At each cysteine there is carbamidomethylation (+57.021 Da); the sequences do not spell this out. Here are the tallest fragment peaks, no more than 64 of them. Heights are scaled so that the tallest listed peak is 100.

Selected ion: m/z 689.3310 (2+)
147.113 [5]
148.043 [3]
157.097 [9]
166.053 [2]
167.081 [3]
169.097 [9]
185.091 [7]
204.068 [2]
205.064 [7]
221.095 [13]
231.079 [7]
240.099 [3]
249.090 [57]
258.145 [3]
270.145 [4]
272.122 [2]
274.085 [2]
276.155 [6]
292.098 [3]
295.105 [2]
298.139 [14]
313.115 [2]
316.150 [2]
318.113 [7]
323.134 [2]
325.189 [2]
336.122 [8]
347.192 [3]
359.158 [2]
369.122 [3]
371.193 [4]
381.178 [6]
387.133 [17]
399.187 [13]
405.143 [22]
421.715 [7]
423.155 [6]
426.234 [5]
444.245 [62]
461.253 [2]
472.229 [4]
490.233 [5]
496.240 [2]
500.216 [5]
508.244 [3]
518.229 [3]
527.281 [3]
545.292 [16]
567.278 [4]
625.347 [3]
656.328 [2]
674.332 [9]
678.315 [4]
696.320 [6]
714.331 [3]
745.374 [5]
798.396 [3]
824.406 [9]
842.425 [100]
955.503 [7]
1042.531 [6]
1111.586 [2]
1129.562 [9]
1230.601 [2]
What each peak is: y1 (147.113); int(PA) (169.097); b2-CH4SO (185.091); a2 (221.095); b2-H2O (231.079); b2 (249.090); y2-H2O (258.145); int(TPA) (270.145); b3-CH4SO (272.122); y2 (276.155); int(PAE) (298.139); b3-H2O (318.113); b3 (336.122); y3 (347.192); b4-CH4SO (359.158); int(PAET) (399.187); b4-H2O (405.143); y8^2+ (421.715); b4 (423.155); y4-H2O (426.234); y4 (444.245); int(PAETP) (496.240); b5-H2O (518.229); y5-H2O (527.281); y5 (545.292); int(PAETPA) (567.278); y6-H2O (656.328); y6 (674.332); y7 (745.374); y8-H2O (824.406); y8 (842.425); y9 (955.503); y10 (1042.531); y11 (1129.562); y12 (1230.601)
Top hit: M[+15.9949]TSSIPAETPAEK
Confidence: 0.99
Modifications: oxidation on M1; Chemical formula: C57H96N14O23S; Calculated mass: 1376.6493 Da; Precursor error: -1.4 ppm; Bond coverage: 12 of 12; From protein: Short-chain dehydrogenase (Rmet_3902, Q1LGF6); Protein's organism: Cupriavidus metallidurans; Precursor neutral mass: 1376.647 Da

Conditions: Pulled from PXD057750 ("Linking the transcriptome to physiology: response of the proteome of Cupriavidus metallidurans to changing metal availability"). Material from Cupriavidus metallidurans CH34 was analysed. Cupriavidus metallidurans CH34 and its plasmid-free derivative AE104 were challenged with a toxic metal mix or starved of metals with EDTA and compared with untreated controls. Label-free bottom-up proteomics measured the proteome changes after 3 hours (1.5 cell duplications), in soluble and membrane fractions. Protease used: trypsin. Setup: Orbitrap Exploris 480, HCD.